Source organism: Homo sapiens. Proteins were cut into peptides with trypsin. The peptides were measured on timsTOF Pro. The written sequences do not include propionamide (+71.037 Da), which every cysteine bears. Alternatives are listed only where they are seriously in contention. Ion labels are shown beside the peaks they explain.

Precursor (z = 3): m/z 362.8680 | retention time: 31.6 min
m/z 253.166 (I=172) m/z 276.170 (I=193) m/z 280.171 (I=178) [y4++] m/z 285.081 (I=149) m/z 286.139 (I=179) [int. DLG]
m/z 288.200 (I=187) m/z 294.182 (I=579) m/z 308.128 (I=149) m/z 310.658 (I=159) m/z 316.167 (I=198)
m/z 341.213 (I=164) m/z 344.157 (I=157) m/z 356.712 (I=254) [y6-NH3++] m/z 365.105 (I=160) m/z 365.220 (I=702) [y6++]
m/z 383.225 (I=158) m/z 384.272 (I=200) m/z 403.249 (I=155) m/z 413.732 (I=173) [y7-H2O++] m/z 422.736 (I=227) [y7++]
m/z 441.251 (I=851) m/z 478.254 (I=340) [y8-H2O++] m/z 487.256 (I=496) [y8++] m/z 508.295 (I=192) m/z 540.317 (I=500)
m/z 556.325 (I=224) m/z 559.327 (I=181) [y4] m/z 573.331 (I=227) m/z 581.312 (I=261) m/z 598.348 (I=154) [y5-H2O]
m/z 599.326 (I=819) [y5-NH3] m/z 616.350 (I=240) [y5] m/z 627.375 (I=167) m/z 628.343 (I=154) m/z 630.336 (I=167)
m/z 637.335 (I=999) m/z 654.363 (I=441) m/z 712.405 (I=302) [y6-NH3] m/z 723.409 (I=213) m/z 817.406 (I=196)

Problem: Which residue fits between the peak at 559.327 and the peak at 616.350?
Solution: The spacing comes out at 57.023. That corresponds to glycine (G), residue mass 57.021.

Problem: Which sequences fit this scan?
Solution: LEDLGDLRR (very high)